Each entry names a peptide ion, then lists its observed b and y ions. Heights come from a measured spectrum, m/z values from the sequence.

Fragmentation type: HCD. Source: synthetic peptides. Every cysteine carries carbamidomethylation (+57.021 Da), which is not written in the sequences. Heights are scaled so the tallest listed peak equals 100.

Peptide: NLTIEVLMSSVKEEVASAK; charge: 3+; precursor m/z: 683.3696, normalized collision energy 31
	147.11 18 (y1)
	218.15 12 (y2)
	228.13 67 (b2)
	305.18 16 (y3)
	329.18 20 (b3)
	376.22 13 (y4)
	431.24 5 (y8^2+)
	475.29 10 (y5)
	480.77 2 (y9^2+)
	524.29 3 (y10^2+)
	567.80 10 (y11^2+)
	571.31 2 (b5)
	604.33 7 (y6)
	633.32 21 (y12^2+)
	670.38 2 (b6)
	689.87 44 (y13^2+)
	733.37 15 (y7)
	739.40 37 (y14^2+)
	803.92 83 (y15^2+)
	860.46 55 (y16^2+)
	861.47 47 (y8)
	910.99 100 (y17^2+)
	915.98 4 (b17^2+)
	951.50 2 (b18^2+)
	960.54 10 (y9)
	1047.57 15 (y10)
	1134.60 45 (y11)
	1265.64 31 (y12)
	1378.72 20 (y13)
	1477.79 4 (y14)
	1606.84 4 (y15)

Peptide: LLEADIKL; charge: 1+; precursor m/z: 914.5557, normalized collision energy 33
	227.18 59 (b2)
	260.20 55 (y2)
	356.22 43 (b3)
	373.28 22 (y3)
	427.26 11 (b4)
	488.31 10 (y4)
	542.28 100 (b5)
	559.34 10 (y5)
	655.37 12 (b6)
	688.39 7 (y6)
	783.46 4 (b7)
	801.47 12 (y7)

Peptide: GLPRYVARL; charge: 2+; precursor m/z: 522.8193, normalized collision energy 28
	132.10 46 (y1)
	171.11 15 (b2)
	424.27 8 (b4)
	437.77 23 (y7^2+)
	457.27 100 (b8^2+)
	621.37 15 (y5)
	686.40 77 (b6)
	757.44 15 (b7)

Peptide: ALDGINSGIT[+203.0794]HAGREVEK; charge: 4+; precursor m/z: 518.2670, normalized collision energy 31
	147.11 21 (y1)
	185.13 100 (b2)
	276.16 8 (y2)
	300.16 24 (b3)
	357.18 26 (b4)
	615.31 9 (y9^2+)
	660.37 7 (y5)
	700.36 56 (y11^2+)
	717.39 23 (y6)
	743.88 15 (y12^2+)
	788.43 8 (y7)
	800.90 37 (y13^2+)
	925.48 18 (y8)

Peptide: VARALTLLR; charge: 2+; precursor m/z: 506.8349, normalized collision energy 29
	171.11 14 (b2)
	175.12 100 (y1)
	327.21 17 (b3)
	363.24 2 (b7^2+)
	401.29 5 (y3)
	421.78 10 (y7^2+)
	457.30 7 (y8^2+)
	502.33 17 (y4)
	511.34 2 (b5)
	612.38 11 (b6)
	615.42 17 (y5)
	686.46 43 (y6)
	725.47 47 (b7)
	838.55 62 (b8)

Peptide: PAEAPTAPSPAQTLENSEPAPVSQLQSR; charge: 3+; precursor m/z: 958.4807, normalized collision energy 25
	169.10 9 (b2)
	262.15 6 (y2)
	298.14 10 (b3)
	369.18 26 (b4)
	390.21 7 (y3)
	457.76 29 (y8^2+)
	503.29 5 (y4)
	541.80 40 (y10^2+)
	567.28 10 (b6)
	638.31 47 (b7)
	718.38 15 (y6)
	822.40 13 (b9)
	914.51 36 (y8)
	919.45 2 (b10)
	985.54 2 (y9)
	990.49 6 (b11)
	1082.60 100 (y10)
	1118.55 18 (b12)
	1211.64 8 (y11)
	1219.60 5 (b13)
	1253.13 2 (y24^2+)
	1298.67 6 (y12)
	1332.68 3 (b14)
	1412.71 6 (y13)
	1461.72 6 (b15)
	1791.84 8 (b18)